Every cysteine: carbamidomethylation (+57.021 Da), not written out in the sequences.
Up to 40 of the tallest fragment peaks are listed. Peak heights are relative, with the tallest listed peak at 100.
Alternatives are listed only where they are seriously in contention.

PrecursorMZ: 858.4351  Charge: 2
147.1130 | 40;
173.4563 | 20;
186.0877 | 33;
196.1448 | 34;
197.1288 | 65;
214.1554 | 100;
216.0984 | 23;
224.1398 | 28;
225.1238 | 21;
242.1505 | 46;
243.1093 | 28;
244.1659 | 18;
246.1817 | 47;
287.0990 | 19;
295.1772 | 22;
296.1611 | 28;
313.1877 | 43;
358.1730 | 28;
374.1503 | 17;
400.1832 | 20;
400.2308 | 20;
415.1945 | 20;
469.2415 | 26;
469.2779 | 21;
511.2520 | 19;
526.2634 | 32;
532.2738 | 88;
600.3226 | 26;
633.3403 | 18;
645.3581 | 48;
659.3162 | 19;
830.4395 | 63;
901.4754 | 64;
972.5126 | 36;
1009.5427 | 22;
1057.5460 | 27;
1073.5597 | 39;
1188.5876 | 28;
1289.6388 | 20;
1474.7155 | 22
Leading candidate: QLANTN[Deamidated]TAAGQIGNDVK 99%
PTMs: deamidation on N6 | Monoisotopic mass: 1714.8486 Da | Precursor error: +4.1 ppm | Matched intensity: 67% | Bond coverage: 12 of 16 | Order not shown by the fragments: Q1-L2, G10-Q11, G13-D15
Assignments:
mz,ion
147.1130,y1+
246.1817,y2+
532.2738,y5+
645.3581,y6+
830.4395,y8+
901.4754,y9+
972.5126,y10+
1073.5597,y11+
1188.5876,y12+
1289.6388,y13+
1474.7155,y15+
242.1505,b2+
313.1877,b3+
224.1398,b2-H2O+
225.1238,b2-NH3+
295.1772,b3-H2O+
296.1611,b3-NH3+
511.2520,b5-NH3+
214.1554,a2+
186.0877,internal AN
216.0984,internal NT
287.0990,internal GND
400.1832,internal IGND

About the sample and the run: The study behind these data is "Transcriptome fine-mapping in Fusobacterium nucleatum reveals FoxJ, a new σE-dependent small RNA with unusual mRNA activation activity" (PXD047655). The sample was obtained from Fusobacterium nucleatum subsp. nucleatum ATCC 23726. Experimental condition: strain: ATCC 23726; material: cells; genome: NZ_CP028109.1. The proteins underwent trypsin digestion. The spectra come from Orbitrap Fusion, and fragmentation was by HCD.